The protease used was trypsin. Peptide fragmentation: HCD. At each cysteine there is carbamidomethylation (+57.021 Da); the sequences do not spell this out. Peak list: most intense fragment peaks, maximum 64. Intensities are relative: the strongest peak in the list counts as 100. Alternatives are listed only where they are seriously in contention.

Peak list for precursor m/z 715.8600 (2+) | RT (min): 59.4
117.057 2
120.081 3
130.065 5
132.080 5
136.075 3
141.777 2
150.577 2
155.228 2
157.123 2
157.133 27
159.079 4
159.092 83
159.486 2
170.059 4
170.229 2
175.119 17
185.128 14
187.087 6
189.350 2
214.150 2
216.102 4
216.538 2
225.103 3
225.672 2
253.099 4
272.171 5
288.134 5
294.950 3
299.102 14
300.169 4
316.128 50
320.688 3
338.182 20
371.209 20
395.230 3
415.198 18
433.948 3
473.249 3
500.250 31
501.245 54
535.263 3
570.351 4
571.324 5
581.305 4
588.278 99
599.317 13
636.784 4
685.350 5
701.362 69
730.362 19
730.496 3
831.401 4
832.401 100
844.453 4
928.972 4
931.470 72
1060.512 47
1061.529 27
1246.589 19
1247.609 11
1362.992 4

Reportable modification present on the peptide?
No, nothing to report.

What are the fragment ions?
y6 at 832.401 | y4 at 588.278 | imm(W) at 159.092 | y7 at 931.470 | y5 at 701.362 | y3 at 501.245 | int WE at 316.128 | y8 at 1060.512 | b4 at 500.250 | a2 at 157.133 | b3 at 371.209 | y2 at 338.182 | b6 at 730.362 | y9 at 1246.589 | int WEV at 415.198 | y1 at 175.119 | b2 at 185.128 | b5 at 599.317 | a5 at 571.324 | int WE-CO at 288.134 | int LW at 300.169 | b5-H2O at 581.305 | imm(Y) at 136.075

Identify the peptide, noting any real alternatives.
* ALWEVMLSYYR - 99%

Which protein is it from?
Syndetin (VPS50, Q96JG6), residues 331 to 341.

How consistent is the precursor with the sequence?
Calculation gives m/z 715.8605, hence an error of -0.7 ppm.